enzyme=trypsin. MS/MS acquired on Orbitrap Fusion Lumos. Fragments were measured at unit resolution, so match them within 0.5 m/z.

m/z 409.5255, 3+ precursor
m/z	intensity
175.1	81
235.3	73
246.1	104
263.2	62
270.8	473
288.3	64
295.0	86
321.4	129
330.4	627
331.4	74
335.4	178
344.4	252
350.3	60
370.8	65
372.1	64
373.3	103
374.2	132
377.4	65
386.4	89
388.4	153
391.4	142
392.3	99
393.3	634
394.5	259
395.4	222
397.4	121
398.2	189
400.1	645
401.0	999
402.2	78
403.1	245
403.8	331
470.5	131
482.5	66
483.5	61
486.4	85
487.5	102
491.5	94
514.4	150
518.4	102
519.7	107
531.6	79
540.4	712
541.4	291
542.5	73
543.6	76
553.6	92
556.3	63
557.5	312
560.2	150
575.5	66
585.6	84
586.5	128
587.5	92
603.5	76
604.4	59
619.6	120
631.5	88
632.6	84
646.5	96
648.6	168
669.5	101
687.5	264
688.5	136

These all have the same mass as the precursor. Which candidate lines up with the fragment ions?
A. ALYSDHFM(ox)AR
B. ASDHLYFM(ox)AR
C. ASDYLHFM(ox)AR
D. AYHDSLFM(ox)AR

Option D, AYHDSLFM(ox)AR. The counts of b and y ions that match are 8 for A, 8 for B, 9 for C and 12 for D.

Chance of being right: 0.98
Interpreted peaks:
y4 540.4
y3 393.3
y4++ 270.8
precursor-H2O+++ 403.8
y4 isotope 541.4
b6 687.5
b6++ or a3 344.4
b6 isotope 688.5
y2 246.1
b8++ 491.5
y1 175.1
b2 235.3
y6++ 370.8
b3 372.1
b5-H2O 556.3